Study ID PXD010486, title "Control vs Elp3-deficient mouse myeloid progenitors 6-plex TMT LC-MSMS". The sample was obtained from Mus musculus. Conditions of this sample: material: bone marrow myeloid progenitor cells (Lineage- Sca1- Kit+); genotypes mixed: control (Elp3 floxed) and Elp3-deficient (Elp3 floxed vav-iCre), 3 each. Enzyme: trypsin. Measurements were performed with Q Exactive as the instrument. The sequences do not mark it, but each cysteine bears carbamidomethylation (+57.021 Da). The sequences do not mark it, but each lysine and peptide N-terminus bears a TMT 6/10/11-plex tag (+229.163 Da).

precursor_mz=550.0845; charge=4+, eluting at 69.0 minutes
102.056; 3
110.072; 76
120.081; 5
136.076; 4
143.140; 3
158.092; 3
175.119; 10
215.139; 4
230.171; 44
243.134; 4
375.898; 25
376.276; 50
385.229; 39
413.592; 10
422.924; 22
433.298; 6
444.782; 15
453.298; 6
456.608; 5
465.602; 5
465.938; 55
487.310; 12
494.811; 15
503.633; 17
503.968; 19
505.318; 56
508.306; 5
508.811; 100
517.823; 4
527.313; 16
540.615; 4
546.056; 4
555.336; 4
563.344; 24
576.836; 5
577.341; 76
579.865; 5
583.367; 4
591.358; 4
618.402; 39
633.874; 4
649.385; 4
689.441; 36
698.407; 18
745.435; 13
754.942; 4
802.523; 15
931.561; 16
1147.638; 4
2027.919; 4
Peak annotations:
| m/z | ion |
|---|---|
| 102.06 | imm. E |
| 110.07 | imm. H |
| 215.14 | internal IE-CO |
| 230.17 | whole tag |
| 243.13 | internal IE |
| 376.28 | y(1) |
| 385.23 | b(6)³⁺ |
| 422.92 | b(7)³⁺ |
| 444.78 | b(4)²⁺ |
| 465.94 | b(8)³⁺ |
| 487.31 | y(2)-H2O |
| 503.63 | b(9)³⁺ |
| 503.97 | b(9)³⁺ 13C |
| 505.32 | y(2) |
| 508.81 | b(5)²⁺ |
| 527.31 | b(10)³⁺ |
| 577.34 | b(6)²⁺ |
| 591.36 | y(8)²⁺ |
| 618.40 | y(3) |
| 689.44 | y(4) |
| 698.41 | b(8)²⁺ |
| 754.94 | b(9)²⁺ |
| 802.52 | y(5) |
| 931.56 | y(6) |
Candidates, best first: {"ATEKQHIELALEK": "confident, 99%"}
Formula: C90[13C]12H172N21[15N]3O28; Calculated mass: 2196.3087 Da; Error: +0.1 ppm; Share of listed intensity explained: 80%; Bonds covered: 9 of 12; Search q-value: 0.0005; Neutral mass: 2196.309 Da; Residues the ladder does not order: A1-K4